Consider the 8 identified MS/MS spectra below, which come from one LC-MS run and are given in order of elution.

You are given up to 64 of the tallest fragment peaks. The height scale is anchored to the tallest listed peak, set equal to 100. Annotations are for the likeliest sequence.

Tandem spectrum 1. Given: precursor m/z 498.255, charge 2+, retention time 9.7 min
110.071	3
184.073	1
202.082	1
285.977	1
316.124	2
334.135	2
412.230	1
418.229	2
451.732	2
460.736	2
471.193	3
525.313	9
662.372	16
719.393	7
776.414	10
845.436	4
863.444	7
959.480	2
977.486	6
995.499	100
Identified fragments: 334.14: y5; 471.19: y6; 412.23: b4; 525.31: b5; 662.37: b6; 719.39: b7; 776.41: b8; 863.44: b9; 460.74: b10^2+; 202.08: y3-H2O; 316.12: y5-H2O; 845.44: b9-H2O; 451.73: b10-H2O^2+; 995.50: precursor; 110.07: immonium H
Peptide: RAPSIHGGSGG
Confidence in the match: 0.99
Not ruled out: none

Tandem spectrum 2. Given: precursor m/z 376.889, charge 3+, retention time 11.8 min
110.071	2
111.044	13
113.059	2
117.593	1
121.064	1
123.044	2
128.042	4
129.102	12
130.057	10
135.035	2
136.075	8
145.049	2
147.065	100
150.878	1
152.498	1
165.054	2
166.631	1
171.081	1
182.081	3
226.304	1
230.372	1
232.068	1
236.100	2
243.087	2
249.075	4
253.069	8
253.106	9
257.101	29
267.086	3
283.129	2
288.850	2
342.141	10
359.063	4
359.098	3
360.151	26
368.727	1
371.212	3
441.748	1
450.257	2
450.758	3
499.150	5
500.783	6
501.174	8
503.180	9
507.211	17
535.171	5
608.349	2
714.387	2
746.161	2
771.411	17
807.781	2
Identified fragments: 182.08: y1; 283.13: y2; 714.39: y5; 771.41: y6; 450.26: y7^2+; 500.78: y8^2+; 441.75: y7-NH3^2+; 371.21: precursor-NH3^3+; 136.08: immonium Y
Peptide: KTKGKRFTY
Confidence in the match: 0.90
Not ruled out: none

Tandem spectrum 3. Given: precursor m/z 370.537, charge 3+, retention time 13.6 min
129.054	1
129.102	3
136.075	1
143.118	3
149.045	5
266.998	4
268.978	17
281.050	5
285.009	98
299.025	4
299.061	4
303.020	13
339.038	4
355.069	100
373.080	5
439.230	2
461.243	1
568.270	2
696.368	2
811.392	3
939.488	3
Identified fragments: 439.23: y3; 568.27: y4; 696.37: y5; 811.39: y6; 939.49: y7; 461.24: y7-H2O^2+; 143.12: a2; 136.08: immonium Y
Peptide: GLKDKETRY
Confidence in the match: 0.90
Not ruled out: none

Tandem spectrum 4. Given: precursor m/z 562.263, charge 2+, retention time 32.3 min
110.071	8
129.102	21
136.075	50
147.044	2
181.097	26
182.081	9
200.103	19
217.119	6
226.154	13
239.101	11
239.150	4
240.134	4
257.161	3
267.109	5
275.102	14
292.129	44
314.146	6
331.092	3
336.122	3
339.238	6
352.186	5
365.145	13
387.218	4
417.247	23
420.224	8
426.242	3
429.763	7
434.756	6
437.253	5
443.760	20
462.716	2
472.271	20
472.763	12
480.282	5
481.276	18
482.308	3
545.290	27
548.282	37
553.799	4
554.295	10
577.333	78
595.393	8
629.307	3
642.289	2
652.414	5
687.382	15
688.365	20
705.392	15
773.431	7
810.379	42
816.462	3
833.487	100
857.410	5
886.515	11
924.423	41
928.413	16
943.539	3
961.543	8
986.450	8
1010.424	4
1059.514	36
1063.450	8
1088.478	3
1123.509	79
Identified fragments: 182.08: y1; 642.29: y5; 810.38: y7; 924.42: y8; 462.72: y8^2+; 200.10: b2; 314.15: b3; 136.08: immonium Y
Peptide: AQNPANMSKY
Confidence in the match: 0.90
Not ruled out: none
Probable second peptide in the scan: YQKQPKIGY [z=2] - 239.10: y2; 292.13: b2; 352.19: y3; 420.22: b3; 480.28: y4; 548.28: b4; 577.33: y5; 705.39: y6; 773.43: b6; 833.49: y7; 886.52: b7; 943.54: b8; 961.54: y8

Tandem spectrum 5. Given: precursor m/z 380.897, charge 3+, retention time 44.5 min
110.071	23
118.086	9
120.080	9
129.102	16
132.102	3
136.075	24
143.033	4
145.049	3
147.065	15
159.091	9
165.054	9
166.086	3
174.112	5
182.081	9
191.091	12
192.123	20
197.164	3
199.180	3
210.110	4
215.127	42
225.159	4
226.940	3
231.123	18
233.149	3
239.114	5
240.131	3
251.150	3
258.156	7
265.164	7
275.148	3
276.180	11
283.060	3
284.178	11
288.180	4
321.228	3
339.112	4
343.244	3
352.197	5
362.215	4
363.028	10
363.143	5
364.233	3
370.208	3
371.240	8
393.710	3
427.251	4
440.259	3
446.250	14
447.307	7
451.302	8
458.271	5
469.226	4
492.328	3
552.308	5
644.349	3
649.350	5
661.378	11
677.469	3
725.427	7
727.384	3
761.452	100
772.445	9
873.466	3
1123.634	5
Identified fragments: 182.08: y1; 649.35: y5; 393.71: y6^2+; 492.33: b4; 225.16: b2-NH3; 110.07: immonium H; 136.08: immonium Y
Peptide: KLIHPKLEY
Confidence in the match: 0.90
Not ruled out: none
Probable second peptide in the scan: RTLSWKHTL [z=3] - 132.10: y1; 233.15: y2; 258.16: b2; 370.21: y3; 371.24: b3; 458.27: b4; 644.35: b5; 772.45: b6

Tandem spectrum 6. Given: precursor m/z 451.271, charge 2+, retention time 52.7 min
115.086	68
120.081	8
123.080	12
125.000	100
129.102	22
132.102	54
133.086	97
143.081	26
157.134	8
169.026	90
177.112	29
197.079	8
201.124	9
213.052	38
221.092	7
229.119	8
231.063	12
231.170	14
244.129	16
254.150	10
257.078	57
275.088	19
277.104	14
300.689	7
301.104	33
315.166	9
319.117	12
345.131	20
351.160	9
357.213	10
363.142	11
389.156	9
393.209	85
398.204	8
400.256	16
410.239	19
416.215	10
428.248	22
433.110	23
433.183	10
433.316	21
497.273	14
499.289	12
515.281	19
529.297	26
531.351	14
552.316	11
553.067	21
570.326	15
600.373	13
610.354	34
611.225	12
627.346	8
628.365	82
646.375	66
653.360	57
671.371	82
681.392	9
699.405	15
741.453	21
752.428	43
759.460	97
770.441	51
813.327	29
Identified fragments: 132.10: y1; 231.17: y2; 531.35: y5; 646.38: y6; 759.46: y7; 143.08: b2; 499.29: b5; 570.33: b6; 671.37: b7; 770.44: b8; 628.37: y6-H2O; 741.45: y7-H2O; 552.32: b6-H2O; 653.36: b7-H2O; 752.43: b8-H2O; 115.09: a2; 315.17: int DKA; 357.21: int LDK; 400.26: int KATV; 416.22: int DKAT; 428.25: int ALDK
Peptide: AALDKATVL
Confidence in the match: 0.99
Not ruled out: none

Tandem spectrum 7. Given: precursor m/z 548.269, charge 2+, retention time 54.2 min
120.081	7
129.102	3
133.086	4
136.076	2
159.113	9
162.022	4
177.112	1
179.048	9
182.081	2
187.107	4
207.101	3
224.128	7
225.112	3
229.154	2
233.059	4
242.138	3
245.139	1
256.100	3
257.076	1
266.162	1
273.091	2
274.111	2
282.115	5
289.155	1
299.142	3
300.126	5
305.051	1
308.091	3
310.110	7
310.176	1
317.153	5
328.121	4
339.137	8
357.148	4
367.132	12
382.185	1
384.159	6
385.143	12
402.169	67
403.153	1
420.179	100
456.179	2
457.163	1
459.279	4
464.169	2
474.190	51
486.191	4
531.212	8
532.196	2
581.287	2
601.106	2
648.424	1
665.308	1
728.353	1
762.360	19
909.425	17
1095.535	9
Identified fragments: 182.08: y1; 310.18: y2; 665.31: y5; 762.36: y6; 909.43: y7; 187.11: b2; 159.11: a2; 1095.54: precursor; 120.08: immonium F; 136.08: immonium Y
Peptide: SVFPSMHKY
Confidence in the match: 0.90
Not ruled out: none

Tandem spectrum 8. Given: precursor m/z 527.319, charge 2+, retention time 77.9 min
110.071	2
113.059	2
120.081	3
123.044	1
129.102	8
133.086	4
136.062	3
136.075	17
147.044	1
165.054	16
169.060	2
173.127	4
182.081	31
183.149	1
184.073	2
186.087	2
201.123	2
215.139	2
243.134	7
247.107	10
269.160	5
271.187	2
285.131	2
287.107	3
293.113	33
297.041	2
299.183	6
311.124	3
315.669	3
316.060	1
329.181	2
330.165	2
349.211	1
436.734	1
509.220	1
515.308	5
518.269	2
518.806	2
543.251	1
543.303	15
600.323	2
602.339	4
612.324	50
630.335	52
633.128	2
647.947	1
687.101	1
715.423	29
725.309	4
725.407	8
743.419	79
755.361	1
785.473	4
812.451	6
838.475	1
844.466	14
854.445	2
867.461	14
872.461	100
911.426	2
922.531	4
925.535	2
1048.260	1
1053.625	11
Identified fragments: 269.16: y2; 812.45: y7; 925.54: y8; 785.47: b7; 922.53: b8; 518.81: precursor-NH3^2+; 1053.63: precursor; 110.07: immonium H
Peptide: KITDTLIHL
Confidence in the match: 0.90
Not ruled out: none
Probable second peptide in the scan: RAAPFSLEY [z=2] - 182.08: y1; 299.18: b3; 311.12: y2; 543.30: b5; 630.34: b6; 743.42: b7; 755.36: y6; 872.46: b8

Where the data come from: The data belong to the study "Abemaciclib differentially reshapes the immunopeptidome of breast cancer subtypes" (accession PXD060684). Sampled organism(s): Homo sapiens. The sample: strain: CAMA-1; material: cell line; health: breast adenocarcinoma (HR+); treatment: abemaciclib. The workflow contained no protease digestion step. The instrument used was LTQ FT.